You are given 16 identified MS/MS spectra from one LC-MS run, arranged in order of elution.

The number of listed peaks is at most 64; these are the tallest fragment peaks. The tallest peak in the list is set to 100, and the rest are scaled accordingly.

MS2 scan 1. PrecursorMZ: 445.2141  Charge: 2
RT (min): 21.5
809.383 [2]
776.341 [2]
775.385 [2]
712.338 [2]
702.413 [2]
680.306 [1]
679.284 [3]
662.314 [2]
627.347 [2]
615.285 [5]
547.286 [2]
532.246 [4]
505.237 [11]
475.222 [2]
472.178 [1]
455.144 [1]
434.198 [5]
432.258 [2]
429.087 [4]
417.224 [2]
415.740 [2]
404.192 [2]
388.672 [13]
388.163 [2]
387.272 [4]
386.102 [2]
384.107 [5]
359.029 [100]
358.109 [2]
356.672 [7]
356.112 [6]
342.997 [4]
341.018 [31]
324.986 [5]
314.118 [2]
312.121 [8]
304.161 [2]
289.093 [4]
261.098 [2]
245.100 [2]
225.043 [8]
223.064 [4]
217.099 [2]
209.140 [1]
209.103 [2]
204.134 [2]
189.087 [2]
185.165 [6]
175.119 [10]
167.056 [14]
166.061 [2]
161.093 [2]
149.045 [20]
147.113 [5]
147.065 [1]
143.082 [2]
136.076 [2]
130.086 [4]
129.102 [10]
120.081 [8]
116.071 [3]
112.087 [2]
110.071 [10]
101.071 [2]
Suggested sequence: LPM(+15.99)DNQR
Certainty: 0.90
PTMs: oxidation on M3
Protein's organism: Bombyx mori
Order taken from the database: N5-Q6
Assignments: immonium Q at 101.071, immonium R-17 at 112.087, y1 at 175.119, y6-64^2 at 356.672, y6^2 at 388.672, y3 at 417.224, y4 at 532.246, y5-64 at 615.285, y5 at 679.284, y6-64 at 712.338, y6 at 776.341

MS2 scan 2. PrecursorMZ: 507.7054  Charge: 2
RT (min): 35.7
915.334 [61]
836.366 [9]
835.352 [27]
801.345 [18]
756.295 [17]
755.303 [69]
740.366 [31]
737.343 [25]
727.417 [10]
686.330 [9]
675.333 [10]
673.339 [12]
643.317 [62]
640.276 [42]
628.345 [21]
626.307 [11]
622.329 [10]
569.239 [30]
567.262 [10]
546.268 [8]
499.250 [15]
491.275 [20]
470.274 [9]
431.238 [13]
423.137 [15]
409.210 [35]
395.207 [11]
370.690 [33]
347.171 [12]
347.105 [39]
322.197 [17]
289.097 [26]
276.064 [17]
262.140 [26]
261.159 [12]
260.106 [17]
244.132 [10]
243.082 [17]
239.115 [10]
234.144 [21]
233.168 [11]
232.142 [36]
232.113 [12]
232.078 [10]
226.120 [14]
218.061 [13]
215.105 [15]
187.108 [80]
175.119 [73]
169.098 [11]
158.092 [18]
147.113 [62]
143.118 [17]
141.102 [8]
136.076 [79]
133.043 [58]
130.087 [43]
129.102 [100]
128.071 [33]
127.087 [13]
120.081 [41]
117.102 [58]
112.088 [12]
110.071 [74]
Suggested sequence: VC(+57.02)DAC(+57.02)FDK
Certainty: 0.99
PTMs: carbamidomethylation on C2 and carbamidomethylation on C5
Order taken from the database: none
Assignments: immonium F at 120.081, y1-18 at 129.102, y1-17 at 130.087, immonium C(cam) at 133.043, y1 at 147.113, a2 at 232.113, y2-18 at 244.132, b2 at 260.106, y2 at 262.140, y3 at 409.210, int C(+57.02)FD at 423.137, y4 at 569.239, y5 at 640.276, y6 at 755.303, y7 at 915.334

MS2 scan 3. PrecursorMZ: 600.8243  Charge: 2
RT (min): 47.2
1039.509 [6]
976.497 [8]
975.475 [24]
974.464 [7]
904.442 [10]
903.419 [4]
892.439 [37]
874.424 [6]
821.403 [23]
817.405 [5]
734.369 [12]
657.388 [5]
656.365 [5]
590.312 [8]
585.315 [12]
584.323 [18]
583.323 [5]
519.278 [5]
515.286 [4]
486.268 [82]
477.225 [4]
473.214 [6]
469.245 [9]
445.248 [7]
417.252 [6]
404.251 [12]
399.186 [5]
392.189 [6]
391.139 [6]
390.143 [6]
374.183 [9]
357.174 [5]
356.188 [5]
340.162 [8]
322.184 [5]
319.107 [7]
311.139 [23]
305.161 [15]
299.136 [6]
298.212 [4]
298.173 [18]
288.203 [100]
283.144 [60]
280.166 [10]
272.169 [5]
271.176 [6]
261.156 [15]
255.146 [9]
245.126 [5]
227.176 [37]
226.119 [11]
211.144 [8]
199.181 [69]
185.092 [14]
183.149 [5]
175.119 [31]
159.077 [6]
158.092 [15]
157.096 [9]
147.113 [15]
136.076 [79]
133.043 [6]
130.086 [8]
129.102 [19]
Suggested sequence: LIASC(+57.02)AVPQNK
Certainty: 0.99
PTMs: carbamidomethylation on C5
Protein's organism: Bombyx mori
Order taken from the database: S4-C5, A6-V7, P8-Q9
Assignments: y1-18 at 129.102, y1-17 at 130.086, immonium C(cam) at 133.043, y1 at 147.113, a2 at 199.181, b2 at 227.176, y2 at 261.156, b3 at 298.212, int ASC(+57.02) at 319.107, int PQN at 340.162, int ASC(+57.02)A at 390.143, y4-17 at 469.245, y4 at 486.268, y6 at 656.365, y9 at 974.464
Further peaks fit a co-eluting peptide: YFASGSADGSIK, charge 2, m/z 601.79; its peaks: b2 at 311.139, y4 at 404.251, y5 at 519.278, y6 at 590.312, y8 at 734.369, y9 at 821.403, y10 at 892.439, y11 at 1039.509

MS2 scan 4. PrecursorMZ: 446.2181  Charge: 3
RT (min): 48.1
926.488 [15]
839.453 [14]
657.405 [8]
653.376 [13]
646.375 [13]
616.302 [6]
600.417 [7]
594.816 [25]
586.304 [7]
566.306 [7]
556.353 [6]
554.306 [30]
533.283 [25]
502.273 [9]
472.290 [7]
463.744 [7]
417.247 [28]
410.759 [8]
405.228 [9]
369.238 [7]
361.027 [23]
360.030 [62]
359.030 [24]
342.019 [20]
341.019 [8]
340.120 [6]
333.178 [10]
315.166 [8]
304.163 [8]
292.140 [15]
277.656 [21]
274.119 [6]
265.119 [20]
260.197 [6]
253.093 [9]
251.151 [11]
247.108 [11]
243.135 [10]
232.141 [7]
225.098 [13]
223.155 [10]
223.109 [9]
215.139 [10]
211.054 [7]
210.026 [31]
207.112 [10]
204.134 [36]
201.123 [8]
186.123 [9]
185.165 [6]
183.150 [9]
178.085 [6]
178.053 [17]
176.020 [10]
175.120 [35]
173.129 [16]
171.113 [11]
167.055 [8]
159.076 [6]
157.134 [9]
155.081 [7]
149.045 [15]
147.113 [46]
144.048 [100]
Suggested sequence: ASDHSWVHLER
Certainty: 0.99
PTMs: none
Order taken from the database: A1-S2, D3-H4
Assignments: b2 at 159.076, y1 at 175.120, y4^2 at 277.656, y2 at 304.163, y3 at 417.247, y7^2 at 463.744, y4 at 554.306, y5 at 653.376, y6 at 839.453, y7 at 926.488

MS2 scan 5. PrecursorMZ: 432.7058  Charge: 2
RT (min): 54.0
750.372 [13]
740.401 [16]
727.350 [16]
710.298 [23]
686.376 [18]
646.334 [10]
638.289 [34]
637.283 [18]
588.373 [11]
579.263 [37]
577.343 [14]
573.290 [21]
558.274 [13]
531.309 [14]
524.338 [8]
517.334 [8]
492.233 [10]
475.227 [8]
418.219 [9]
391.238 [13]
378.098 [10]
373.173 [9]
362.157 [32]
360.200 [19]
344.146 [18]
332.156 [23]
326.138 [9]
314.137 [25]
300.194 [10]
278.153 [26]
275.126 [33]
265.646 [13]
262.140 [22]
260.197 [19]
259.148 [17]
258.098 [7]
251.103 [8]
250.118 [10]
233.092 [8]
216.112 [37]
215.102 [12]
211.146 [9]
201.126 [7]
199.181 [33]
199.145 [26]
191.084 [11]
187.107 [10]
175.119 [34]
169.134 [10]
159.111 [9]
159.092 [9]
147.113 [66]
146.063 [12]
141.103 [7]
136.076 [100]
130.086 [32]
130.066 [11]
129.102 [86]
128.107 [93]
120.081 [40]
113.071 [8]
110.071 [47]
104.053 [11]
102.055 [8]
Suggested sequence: M(+15.99)ADLGWR
Certainty: 0.90
PTMs: oxidation on M1
Order taken from the database: M1-A2, G5-W6
Assignments: immonium M at 104.053, immonium W at 159.092, y1 at 175.119, a2 at 191.084, y3 at 418.219, y4 at 531.309, y5 at 646.334
Further peaks fit a co-eluting peptide: HHSPVYSVIMK, charge 3, m/z 433.23; its peaks: y1 at 147.113, b2 at 275.126, y2 at 278.153, b3 at 362.157, y3 at 391.238, b5 at 558.274, y6 at 740.401

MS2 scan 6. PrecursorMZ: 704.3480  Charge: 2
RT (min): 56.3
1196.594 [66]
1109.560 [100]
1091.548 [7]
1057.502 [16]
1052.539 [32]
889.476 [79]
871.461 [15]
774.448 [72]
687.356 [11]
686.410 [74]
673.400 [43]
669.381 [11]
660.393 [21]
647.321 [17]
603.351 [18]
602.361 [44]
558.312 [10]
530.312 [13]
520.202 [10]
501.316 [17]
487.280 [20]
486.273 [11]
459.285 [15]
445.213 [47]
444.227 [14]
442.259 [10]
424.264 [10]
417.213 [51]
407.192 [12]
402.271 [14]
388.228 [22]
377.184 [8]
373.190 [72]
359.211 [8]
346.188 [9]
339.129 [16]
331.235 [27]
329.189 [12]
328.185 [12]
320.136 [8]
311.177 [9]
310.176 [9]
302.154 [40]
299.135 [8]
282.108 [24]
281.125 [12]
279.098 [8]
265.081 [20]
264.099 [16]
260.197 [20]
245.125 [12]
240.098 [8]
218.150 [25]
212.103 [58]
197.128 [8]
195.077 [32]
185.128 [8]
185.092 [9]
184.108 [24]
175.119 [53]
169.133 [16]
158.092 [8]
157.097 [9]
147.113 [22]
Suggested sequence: NPSGYDTATINVR
Certainty: 0.99
PTMs: none
Order taken from the database: N11-V12
Assignments: int PS-28 at 157.097, y1-17 at 158.092, y1 at 175.119, a2 at 184.108, int PS at 185.092, b2-17 at 195.077, b2 at 212.103, int YD at 279.098, b3-18 at 281.125, b3-17 at 282.108, b3 at 299.135, b4-17 at 339.129, y3 at 388.228, y4 at 501.316, int PSGYD at 520.202, y5 at 602.361, y12^2 at 647.321, y6 at 673.400, y7 at 774.448, y8-18 at 871.461, y8 at 889.476, y9 at 1052.539, y10-18 at 1091.548, y10 at 1109.560, y11 at 1196.594

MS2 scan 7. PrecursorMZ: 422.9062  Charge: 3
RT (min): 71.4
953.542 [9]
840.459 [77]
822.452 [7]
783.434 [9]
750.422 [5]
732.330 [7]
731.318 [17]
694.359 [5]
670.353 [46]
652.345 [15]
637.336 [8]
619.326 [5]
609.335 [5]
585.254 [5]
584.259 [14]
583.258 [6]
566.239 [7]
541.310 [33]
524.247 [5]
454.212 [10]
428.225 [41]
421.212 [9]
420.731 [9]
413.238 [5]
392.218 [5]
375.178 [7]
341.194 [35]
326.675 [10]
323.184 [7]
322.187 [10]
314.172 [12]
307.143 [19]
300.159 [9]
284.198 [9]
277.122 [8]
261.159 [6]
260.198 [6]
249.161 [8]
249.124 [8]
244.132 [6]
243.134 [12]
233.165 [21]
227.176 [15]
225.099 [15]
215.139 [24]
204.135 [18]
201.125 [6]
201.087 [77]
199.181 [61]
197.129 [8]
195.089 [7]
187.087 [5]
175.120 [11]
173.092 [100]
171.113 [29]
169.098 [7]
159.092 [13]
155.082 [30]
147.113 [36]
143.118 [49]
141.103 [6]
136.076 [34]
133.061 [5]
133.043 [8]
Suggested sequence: AELIGLEISHGK
Certainty: 0.99
PTMs: none
Protein's organism: Bombyx mori
Order taken from the database: A1-E2
Assignments: int IG-28 at 143.118, y1 at 147.113, int IG at 171.113, a2 at 173.092, int HG at 195.089, int LI-28 at 199.181, b2 at 201.087, int IS at 201.125, y2 at 204.135, int EL-28 at 215.139, int SH at 225.099, int LI at 227.176, int EL at 243.134, int LIG at 284.198, b3 at 314.172, y3-18 at 323.184, y6-18^2 at 326.675, y3 at 341.194, y7^2 at 392.218, int ELIG at 413.238, y8^2 at 420.731, y4 at 428.225, y5 at 541.310, y6-18 at 652.345, y6 at 670.353, y7 at 783.434, y8-18 at 822.452, y8 at 840.459, y9 at 953.542

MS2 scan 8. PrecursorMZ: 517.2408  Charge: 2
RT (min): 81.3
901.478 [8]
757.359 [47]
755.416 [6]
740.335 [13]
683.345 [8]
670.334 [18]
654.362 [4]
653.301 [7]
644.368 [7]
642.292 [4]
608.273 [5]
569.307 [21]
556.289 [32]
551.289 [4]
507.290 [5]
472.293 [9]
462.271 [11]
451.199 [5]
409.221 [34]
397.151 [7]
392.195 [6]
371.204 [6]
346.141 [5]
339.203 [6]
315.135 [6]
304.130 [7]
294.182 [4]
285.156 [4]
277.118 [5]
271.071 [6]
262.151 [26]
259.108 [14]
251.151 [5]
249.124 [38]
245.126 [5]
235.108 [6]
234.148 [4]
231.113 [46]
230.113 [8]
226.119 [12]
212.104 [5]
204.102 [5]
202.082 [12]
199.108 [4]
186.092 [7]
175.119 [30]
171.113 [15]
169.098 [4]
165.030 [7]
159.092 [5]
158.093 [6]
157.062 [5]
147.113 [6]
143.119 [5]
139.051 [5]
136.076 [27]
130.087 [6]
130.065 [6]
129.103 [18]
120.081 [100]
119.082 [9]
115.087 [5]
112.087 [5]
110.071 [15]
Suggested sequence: EFSNFFSR
Certainty: 0.99
PTMs: none
Protein's organism: Bombyx mori
Order taken from the database: E1-F2
Assignments: immonium R-17 at 112.087, immonium F at 120.081, y1-17 at 158.093, y1 at 175.119, int SN at 202.082, int FS at 235.108, y2-17 at 245.126, a2 at 249.124, b2-18 at 259.108, y2 at 262.151, b2 at 277.118, b3-18 at 346.141, y3-17 at 392.195, y3 at 409.221, y4 at 556.289, y5-17 at 653.301, y5 at 670.334, y6-17 at 740.335, y6 at 757.359

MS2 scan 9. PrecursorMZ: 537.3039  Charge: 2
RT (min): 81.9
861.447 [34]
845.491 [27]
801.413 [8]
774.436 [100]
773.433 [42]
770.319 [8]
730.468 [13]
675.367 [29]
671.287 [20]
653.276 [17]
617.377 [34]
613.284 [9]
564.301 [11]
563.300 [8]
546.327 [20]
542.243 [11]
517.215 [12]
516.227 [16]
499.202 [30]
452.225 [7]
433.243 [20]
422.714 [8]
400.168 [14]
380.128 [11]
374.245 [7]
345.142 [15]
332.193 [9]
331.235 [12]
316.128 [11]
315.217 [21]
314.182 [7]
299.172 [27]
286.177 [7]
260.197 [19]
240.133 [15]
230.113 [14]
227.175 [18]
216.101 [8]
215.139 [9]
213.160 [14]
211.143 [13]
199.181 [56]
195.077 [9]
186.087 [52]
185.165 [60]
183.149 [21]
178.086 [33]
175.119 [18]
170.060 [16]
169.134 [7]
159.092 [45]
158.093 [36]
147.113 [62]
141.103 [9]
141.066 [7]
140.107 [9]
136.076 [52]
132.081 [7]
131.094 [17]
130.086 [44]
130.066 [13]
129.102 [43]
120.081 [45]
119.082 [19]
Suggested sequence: VLWELTQGK
Certainty: 0.99
PTMs: none
Order taken from the database: V1-L2, Q7-G8
Assignments: y1-18 at 129.102, y1-17 at 130.086, y1 at 147.113, immonium W at 159.092, a2 at 185.165, b2 at 213.160, y3-18 at 314.182, y3 at 332.193, y7-17^2 at 422.714, y4 at 433.243, y5 at 546.327, y6 at 675.367, y7 at 861.447

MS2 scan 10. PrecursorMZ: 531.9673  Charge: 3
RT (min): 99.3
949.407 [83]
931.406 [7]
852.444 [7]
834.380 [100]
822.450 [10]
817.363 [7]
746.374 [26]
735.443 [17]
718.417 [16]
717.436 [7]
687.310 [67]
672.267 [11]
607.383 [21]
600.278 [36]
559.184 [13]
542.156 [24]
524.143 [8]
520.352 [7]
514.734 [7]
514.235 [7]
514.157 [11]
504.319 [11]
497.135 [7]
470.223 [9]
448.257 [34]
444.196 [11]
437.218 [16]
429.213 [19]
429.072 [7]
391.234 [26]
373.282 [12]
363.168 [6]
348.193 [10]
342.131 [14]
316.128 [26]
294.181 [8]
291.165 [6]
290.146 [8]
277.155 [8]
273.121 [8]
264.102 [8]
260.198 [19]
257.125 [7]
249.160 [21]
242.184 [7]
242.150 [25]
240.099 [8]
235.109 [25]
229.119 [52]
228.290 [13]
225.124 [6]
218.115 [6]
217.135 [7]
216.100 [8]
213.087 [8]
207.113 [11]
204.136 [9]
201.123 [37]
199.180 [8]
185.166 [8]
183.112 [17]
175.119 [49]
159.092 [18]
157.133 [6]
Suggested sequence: YLKPDEIQSFLLK
Certainty: 0.90
PTMs: none
Protein's organism: Bombyx mori
Order taken from the database: Y1-L2, K3-E6, L12-K13
Assignments: a2 at 249.160, y2 at 260.198, b2 at 277.155, y3 at 373.282, y4 at 520.352, y5 at 607.383, y6-18 at 717.436, y6-17 at 718.417, y6 at 735.443, b6 at 746.374
Further peaks fit a co-eluting peptide: IDFSYFDR, charge 2, m/z 531.75; its peaks: y1 at 175.119, b2 at 229.119, y2 at 290.146, y3 at 437.218, y4 at 600.278, y5 at 687.310, y6 at 834.380, y7 at 949.407

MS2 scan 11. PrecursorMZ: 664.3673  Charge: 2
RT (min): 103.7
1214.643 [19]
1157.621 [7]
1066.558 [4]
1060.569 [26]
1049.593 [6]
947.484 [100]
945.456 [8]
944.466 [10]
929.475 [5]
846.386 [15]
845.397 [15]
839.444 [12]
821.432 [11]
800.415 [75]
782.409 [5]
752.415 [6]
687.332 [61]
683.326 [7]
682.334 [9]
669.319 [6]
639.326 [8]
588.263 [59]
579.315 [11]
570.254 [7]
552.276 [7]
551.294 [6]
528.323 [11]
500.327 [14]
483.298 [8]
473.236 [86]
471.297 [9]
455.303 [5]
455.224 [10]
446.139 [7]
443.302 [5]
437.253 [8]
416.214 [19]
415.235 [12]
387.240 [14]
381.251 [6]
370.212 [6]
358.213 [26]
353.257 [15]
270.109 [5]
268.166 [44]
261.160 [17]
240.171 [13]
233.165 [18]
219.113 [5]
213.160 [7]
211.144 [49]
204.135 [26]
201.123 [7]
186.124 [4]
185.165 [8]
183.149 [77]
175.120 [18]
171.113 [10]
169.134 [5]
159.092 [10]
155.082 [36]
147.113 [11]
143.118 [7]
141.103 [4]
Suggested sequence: IGPLFLVDGPDGK
Certainty: 0.99
PTMs: none
Protein's organism: Bombyx mori
Order taken from the database: P10-D11
Assignments: a2 at 143.118, y1 at 147.113, int GP at 155.082, b2 at 171.113, int PL-28 at 183.149, y2-18 at 186.124, y2 at 204.135, int PL at 211.144, int LF-28 at 233.165, a3 at 240.171, int LF at 261.160, b3 at 268.166, int DGP at 270.109, a4 at 353.257, int PLF at 358.213, b4 at 381.251, int GPLF at 415.235, y4 at 416.214, y5-18 at 455.224, int PLFL at 471.297, y5 at 473.236, a5 at 500.327, b5 at 528.323, y6-18 at 570.254, y11^2 at 579.315, y6 at 588.263, y7-18 at 669.319, y7 at 687.332, y8-18 at 782.409, y8 at 800.415, y9-18 at 929.475, y9 at 947.484, y10 at 1060.569, y11 at 1157.621, y12 at 1214.643
Further peaks fit a co-eluting peptide: IVSMHALSPIVYMNYVR, charge 3, m/z 665.01; its peaks: y1 at 175.120, b2 at 213.160, y3 at 437.253, y4 at 551.294, b6 at 639.326, y5 at 682.334, b7 at 752.415, b8 at 839.444, y6 at 845.397, y7 at 944.466

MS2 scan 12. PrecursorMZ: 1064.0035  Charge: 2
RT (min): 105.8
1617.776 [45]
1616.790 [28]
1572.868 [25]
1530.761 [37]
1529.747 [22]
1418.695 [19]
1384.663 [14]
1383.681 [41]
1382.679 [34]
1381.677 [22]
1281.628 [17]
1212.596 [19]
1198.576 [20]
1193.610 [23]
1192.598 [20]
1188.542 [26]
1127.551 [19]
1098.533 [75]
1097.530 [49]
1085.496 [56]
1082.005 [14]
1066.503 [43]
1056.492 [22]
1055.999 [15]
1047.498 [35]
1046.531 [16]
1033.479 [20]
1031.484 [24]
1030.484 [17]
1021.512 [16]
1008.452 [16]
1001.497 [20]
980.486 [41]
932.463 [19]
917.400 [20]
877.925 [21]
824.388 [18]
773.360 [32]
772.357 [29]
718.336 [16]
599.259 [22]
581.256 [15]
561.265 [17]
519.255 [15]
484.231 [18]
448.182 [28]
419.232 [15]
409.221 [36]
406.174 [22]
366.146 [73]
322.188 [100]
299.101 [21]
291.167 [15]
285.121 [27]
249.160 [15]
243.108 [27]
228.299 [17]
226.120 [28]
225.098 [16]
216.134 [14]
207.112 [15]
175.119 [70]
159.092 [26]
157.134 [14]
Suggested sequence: ITC(+57.02)HSFGNLPLDFTSDFR
Certainty: 0.90
PTMs: carbamidomethylation on C3
Order taken from the database: I1-S5, G7-N8, L11-D12, F13-D16
Assignments: y1 at 175.119, y2 at 322.188, int SFGN at 406.174, b5-18 at 581.256, b5 at 599.259, y6 at 772.357, b8 at 917.400, b9 at 1030.484, y9 at 1097.530, b10 at 1127.551, y10-18 at 1192.598, y10-18 isotope at 1193.610, y12 at 1381.677, y12 isotope at 1382.679, y12 2nd isotope at 1383.681

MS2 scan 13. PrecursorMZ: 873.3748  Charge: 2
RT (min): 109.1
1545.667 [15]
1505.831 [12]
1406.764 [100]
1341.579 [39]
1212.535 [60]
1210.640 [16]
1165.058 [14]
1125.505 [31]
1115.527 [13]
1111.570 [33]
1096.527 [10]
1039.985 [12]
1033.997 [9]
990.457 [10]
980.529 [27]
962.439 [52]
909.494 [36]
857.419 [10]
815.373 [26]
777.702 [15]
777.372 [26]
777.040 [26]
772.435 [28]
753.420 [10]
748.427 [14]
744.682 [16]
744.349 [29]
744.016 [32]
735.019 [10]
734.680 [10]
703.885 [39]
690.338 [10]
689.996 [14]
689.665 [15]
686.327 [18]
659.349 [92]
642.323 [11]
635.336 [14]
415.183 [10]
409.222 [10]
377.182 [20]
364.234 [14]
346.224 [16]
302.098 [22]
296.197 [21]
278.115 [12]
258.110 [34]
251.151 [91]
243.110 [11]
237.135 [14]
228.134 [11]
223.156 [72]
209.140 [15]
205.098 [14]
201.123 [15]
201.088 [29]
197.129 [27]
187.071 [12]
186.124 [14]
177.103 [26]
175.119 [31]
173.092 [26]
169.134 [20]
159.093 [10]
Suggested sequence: AEGFESYFENYFSR
Certainty: 0.99
PTMs: none
Protein's organism: Bombyx mori
Order taken from the database: A1-E2, N10-Y11, F12-S13
Assignments: a2 at 173.092, y1 at 175.119, b2 at 201.088, b3 at 258.110, y3 at 409.222, y5 at 686.327, y6 at 815.373, y7 at 962.439, y8 at 1125.505, y9 at 1212.535, y10 at 1341.579, y12 at 1545.667

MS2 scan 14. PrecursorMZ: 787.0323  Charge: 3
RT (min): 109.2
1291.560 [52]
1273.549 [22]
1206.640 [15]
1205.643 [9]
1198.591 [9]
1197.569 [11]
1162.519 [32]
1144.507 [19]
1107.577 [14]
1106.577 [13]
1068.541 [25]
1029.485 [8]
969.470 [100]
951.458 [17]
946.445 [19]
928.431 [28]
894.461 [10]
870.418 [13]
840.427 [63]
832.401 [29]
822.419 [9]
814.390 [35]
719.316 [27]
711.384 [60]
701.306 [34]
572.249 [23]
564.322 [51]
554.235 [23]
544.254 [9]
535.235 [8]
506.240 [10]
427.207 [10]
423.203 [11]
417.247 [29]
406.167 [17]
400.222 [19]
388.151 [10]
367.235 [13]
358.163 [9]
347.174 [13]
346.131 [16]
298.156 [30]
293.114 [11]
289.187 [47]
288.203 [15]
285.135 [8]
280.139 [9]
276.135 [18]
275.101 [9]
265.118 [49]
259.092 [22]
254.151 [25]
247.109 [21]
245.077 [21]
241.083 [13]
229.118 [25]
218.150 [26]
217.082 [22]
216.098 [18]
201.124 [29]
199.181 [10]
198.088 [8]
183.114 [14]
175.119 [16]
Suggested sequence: EYAAHFLNTDEVEEFFQAAK
Certainty: 0.99
PTMs: none
Order taken from the database: E1-Y2, A3-H5, T9-D10, A19-K20
Assignments: int NT-18 at 198.088, y2-17 at 201.124, int NT at 216.098, int TD at 217.082, y2 at 218.150, int EV at 229.118, int EE-18 at 241.083, int DE at 245.077, int EE at 259.092, a2 at 265.118, b2-18 at 275.101, int FQ at 276.135, int AAH at 280.139, int HF at 285.135, y3 at 289.187, b2 at 293.114, int FQA at 347.174, int EVE at 358.163, y4-17 at 400.222, y4 at 417.247, int FFQ at 423.203, int AAHF at 427.207, a5 at 544.254, b5-18 at 554.235, b5 at 572.249, b6-18 at 701.306, y6 at 711.384, b6 at 719.316, b7-18 at 814.390, y7-18 at 822.419, b7 at 832.401, y7 at 840.427, b8-18 at 928.431, b8 at 946.445, y8-18 at 951.458, y8 at 969.470, b9-18 at 1029.485, y9 at 1068.541, b10-18 at 1144.507, b10 at 1162.519, b11-18 at 1273.549, b11 at 1291.560

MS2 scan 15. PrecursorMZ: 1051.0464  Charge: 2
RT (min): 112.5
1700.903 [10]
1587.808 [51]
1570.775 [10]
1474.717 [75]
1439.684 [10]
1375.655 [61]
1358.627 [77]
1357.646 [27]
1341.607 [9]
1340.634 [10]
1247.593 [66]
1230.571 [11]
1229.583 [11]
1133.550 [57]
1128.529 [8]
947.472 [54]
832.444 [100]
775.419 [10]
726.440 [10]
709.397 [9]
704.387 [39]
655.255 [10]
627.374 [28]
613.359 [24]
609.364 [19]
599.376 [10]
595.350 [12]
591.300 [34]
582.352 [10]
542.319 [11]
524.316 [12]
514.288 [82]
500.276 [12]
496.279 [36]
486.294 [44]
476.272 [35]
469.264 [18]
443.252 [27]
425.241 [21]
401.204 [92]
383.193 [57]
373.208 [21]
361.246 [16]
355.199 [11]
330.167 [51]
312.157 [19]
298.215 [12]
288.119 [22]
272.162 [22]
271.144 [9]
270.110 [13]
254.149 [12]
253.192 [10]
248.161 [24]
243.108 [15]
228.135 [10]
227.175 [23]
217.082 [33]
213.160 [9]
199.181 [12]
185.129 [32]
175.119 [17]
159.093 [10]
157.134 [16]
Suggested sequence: LASEILVQNWDGALDDLTK
Certainty: 0.99
PTMs: none
Protein's organism: Bombyx mori
Order taken from the database: L1-A2, T18-K19
Assignments: a2 at 157.134, immonium W at 159.093, b2 at 185.129, int IL-28 at 199.181, int LV at 213.160, int SE at 217.082, int IL at 227.175, int VQ at 228.135, int QN at 243.108, y2 at 248.161, b3-18 at 254.149, int ASE-18 at 270.110, b3 at 272.162, int ASE at 288.119, int SEI-18 at 312.157, int SEI at 330.167, y3 at 361.246, a4 at 373.208, b4-18 at 383.193, b4 at 401.204, int SEIL at 443.252, y4 at 476.272, a5 at 486.294, b5-18 at 496.279, b5 at 514.288, y5 at 591.300, a6 at 599.376, b6-18 at 609.364, b6 at 627.374, y6 at 704.387, b7 at 726.440, y7 at 775.419, y8 at 832.444, y9 at 947.472, y10 at 1133.550, y11-18 at 1229.583, y11-17 at 1230.571, y11 at 1247.593, y12-18 at 1357.646, y12-17 at 1358.627, y12 at 1375.655, y13 at 1474.717, y14-17 at 1570.775, y14 at 1587.808, y15 at 1700.903

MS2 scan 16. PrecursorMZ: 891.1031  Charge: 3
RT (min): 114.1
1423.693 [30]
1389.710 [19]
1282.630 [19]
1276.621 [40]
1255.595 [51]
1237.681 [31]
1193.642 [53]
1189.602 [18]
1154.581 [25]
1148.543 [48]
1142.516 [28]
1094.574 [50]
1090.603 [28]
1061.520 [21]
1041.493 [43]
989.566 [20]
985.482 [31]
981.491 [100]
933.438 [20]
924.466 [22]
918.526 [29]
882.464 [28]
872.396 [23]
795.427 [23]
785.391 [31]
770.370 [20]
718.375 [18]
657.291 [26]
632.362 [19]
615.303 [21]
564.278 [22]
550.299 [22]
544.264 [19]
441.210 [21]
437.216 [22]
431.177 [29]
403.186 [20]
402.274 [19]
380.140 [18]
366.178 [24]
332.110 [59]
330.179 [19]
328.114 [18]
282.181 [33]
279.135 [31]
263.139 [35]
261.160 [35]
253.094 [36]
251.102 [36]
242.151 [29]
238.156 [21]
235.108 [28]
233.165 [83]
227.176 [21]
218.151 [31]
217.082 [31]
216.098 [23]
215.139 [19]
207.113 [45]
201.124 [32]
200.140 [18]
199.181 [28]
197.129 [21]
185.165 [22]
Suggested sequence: LFSFSESDLQQLSQYISEYMKK
Certainty: 0.90
PTMs: none
Order taken from the database: L1-F2, S3-Q11, Y15-I16, S17-K22
Assignments: a2 at 233.165, b2 at 261.160, b3-18 at 330.179, b5-18 at 564.278, y6 at 785.391, y8 at 1061.520, y9 at 1189.602, y10 at 1276.621, y11 at 1389.710

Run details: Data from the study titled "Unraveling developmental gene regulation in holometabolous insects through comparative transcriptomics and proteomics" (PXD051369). Material from Bombyx mori was analysed. The digestion used trypsin. MS/MS on Orbitrap Exploris 480, fragmentation by HCD.